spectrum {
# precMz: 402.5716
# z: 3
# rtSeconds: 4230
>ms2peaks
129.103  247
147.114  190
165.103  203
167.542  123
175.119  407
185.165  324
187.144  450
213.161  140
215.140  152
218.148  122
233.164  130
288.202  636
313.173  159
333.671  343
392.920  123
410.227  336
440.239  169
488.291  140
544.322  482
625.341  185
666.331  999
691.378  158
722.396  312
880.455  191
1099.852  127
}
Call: VLLTLPEQHR
ID confidence: 99%
Modified residues: none
Chemical formula: C54H92N16O15
Calculated monoisotopic mass: 1204.6928 Da
Bond coverage: 5 of 9
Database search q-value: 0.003
Protein: Zinc finger FYVE domain-containing protein 26 (Zfyve26, Q5DU37)
Protein positions: 1649-1658
Organism: Mus musculus
Precursor neutral mass: 1204.693 Da
Stretches of unproven order: V1-L2, T4-L5, P6-E7, Q8-H9
Identified fragments: 175.119: y1; 440.239: y3; 666.331: y5; 333.671: y5++; 880.455: y7; 213.161: b2; 185.165: a2

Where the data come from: The sample was taken from Mus musculus. The proteins had been digested by trypsin. The measurements used Orbitrap Exploris 480 as the mass spectrometer and HCD for fragmentation.